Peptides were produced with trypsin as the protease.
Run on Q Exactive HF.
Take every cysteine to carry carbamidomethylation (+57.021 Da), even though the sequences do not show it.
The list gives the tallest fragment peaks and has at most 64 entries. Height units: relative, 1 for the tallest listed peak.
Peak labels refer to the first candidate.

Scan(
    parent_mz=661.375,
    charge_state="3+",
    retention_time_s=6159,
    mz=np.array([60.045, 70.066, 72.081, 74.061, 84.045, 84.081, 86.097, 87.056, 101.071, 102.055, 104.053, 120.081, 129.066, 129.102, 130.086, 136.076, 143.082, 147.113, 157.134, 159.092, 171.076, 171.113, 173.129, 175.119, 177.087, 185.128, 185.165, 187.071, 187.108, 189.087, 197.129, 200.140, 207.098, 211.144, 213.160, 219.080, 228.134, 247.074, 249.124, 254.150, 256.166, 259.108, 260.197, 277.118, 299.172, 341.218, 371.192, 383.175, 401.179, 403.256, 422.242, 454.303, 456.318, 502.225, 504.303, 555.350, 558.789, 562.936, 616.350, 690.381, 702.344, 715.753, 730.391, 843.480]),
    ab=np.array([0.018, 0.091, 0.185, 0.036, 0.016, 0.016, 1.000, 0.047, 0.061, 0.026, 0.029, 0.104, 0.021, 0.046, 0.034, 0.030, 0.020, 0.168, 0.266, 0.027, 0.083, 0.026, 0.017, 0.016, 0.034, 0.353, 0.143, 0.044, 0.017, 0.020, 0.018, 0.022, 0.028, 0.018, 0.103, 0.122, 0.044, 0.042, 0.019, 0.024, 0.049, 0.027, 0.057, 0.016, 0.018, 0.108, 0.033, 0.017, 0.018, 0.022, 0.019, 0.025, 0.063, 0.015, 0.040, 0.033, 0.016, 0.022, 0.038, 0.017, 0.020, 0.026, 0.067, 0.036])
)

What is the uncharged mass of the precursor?
Multiplying (m/z − 1.00728) by 3 gives a neutral mass of 1981.103 Da.

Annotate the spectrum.
147.113  y(1)
74.061  y(1)^2
260.197  y(2)
456.318  y(4)
616.350  y(5)
730.391  y(6)
843.480  y(7)
422.242  y(7)^2
213.160  b(2)
341.218  b(3)
454.303  b(4)
555.350  b(5)
129.102  y(1)-H2O
130.086  y(1)-NH3
185.165  a(2)
129.066  internal AG
157.134  internal LA-CO
171.076  internal TS-H2O
185.128  internal LA
189.087  internal TS
197.129  internal PV
200.140  internal VQ-CO
228.134  internal VQ
299.172  internal ANL
60.045  imm S
70.066  imm P
72.081  imm V
84.045  imm Q-NH3
84.081  imm K-NH3
86.097  imm L/I
87.056  imm N
101.071  imm Q

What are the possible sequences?
LVQLTSAGANLALNCPVLK
Match confidence: confident
Not ruled out: n/a

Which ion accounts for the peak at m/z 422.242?
At m/z 422.242: y(7)^2, corresponding to the last 7 residues (LNCPVLK), charge 2+.

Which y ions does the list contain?
y1, y2, y4, y5, y6 and y7.